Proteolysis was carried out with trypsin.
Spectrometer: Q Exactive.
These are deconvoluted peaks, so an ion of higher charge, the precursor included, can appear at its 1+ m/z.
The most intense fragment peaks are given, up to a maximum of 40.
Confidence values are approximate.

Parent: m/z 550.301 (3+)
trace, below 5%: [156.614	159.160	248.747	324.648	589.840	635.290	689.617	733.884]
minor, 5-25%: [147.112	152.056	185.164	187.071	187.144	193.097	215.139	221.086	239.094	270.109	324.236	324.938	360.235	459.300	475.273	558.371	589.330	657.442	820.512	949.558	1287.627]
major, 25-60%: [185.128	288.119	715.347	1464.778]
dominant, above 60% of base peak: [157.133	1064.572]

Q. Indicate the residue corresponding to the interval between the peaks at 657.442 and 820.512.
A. A gap of 163.070 fits tyrosine (Y), residue mass 163.063.

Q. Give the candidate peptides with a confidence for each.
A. ALGETLN[Deamidated]EYVVVGRK
Match confidence: very high

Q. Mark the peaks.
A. 147.112 is y1, 157.133 is a2, 185.128 is b2, 187.071 is GE internal, 187.144 is TL-CO internal, 215.139 is TL internal, 270.109 is GET-H2O internal, 288.119 is GET internal, 360.235 is y3, 459.300 is y4, 475.273 is y8++, 558.371 is y5, 589.330 is y10++, 657.442 is y6, 820.512 is y7, 949.558 is y8, 1064.572 is y9, 1464.778 is y13